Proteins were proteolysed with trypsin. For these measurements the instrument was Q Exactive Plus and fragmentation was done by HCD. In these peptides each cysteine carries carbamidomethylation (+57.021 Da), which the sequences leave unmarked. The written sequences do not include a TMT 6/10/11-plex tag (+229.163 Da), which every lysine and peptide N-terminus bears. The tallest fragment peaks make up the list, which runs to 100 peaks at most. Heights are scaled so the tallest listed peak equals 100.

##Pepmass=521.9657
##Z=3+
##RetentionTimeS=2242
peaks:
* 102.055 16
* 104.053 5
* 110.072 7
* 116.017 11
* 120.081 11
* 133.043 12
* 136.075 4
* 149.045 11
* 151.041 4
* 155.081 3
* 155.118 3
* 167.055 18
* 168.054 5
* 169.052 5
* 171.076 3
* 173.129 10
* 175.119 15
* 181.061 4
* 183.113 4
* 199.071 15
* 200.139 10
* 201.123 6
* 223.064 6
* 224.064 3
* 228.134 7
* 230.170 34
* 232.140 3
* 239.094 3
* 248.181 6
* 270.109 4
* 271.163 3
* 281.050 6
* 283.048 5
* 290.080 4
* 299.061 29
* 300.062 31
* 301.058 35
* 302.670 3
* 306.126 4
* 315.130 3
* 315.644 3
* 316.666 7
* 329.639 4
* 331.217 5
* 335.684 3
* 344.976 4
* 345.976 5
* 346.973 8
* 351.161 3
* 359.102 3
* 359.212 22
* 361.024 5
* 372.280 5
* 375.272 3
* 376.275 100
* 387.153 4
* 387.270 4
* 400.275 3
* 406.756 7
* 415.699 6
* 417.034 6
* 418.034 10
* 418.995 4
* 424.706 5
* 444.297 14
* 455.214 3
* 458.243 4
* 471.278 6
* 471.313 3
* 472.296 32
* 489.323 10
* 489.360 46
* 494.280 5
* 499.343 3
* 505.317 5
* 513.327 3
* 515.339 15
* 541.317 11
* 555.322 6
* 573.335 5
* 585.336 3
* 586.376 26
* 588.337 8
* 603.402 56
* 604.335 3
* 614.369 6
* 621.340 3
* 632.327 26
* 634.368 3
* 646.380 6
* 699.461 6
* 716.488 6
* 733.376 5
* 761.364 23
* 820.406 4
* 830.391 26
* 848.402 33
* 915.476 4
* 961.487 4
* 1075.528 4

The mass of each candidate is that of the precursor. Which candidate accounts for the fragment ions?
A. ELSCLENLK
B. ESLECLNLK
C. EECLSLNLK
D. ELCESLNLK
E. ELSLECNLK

Option: D; peptide: ELCESLNLK. b and y ions matched: 7 for A, 8 for B, 9 for C, 11 for D and 7 for E.

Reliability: secure
Assignments:
y1 376.28
y2 489.36
y3 603.40
y4 716.49
b1 359.21
b2 472.30
b3 632.33
b4 761.36
b5 848.40
b6 961.49
b7 1075.53
y3-NH3 586.38
y4-NH3 699.46
b5-H2O 830.39
a1 331.22
a3 604.34
a4 733.38
a5 820.41
internal-SL-CO 173.13
internal-SL-H2O 183.11
internal-LN-CO 200.14
internal-SL 201.12
internal-LN 228.13
internal-CE 290.08
E immonium 102.06
C(cam) immonium 133.04
cleaved tag 230.17